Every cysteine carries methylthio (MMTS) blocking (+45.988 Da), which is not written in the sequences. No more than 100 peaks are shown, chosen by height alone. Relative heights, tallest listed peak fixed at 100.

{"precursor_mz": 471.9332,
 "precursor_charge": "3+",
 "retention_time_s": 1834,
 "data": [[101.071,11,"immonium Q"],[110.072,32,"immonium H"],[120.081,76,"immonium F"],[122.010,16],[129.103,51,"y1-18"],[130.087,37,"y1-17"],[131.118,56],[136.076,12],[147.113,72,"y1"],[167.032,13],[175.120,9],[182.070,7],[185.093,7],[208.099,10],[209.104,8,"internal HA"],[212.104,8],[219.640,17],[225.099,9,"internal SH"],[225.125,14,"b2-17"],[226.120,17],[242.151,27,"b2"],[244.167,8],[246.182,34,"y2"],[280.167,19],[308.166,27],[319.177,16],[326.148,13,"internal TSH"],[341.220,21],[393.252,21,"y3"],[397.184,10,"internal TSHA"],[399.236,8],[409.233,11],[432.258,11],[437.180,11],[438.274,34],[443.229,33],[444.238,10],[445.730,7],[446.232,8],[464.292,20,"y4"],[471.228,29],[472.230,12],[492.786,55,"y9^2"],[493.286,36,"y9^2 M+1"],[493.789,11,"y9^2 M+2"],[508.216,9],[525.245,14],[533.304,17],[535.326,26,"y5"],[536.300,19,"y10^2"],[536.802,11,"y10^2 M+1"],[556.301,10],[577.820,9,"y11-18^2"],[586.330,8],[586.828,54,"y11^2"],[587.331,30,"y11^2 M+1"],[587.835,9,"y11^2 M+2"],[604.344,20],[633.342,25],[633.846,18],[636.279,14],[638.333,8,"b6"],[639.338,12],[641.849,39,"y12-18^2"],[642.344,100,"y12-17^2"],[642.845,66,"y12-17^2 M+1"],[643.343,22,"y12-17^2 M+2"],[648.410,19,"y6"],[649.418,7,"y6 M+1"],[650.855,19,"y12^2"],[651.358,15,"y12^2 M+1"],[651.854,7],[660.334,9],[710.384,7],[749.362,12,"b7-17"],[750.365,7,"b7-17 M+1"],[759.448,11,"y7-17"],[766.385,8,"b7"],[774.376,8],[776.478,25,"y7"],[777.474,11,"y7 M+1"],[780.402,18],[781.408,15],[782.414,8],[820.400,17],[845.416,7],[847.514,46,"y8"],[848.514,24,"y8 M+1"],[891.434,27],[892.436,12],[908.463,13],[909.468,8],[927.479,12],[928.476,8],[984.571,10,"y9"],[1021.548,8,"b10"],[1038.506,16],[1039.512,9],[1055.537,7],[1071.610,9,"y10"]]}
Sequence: IQTSHAQIAAFVK
Estimated probability: 0.99
Molecular formula: C64H104N18O18 | Share of listed intensity explained: 60% | Organism: Saccharomyces cerevisiae | Precursor neutral mass: 1412.778 Da

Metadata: Sample species: Saccharomyces cerevisiae. The proteins were cleaved with trypsin.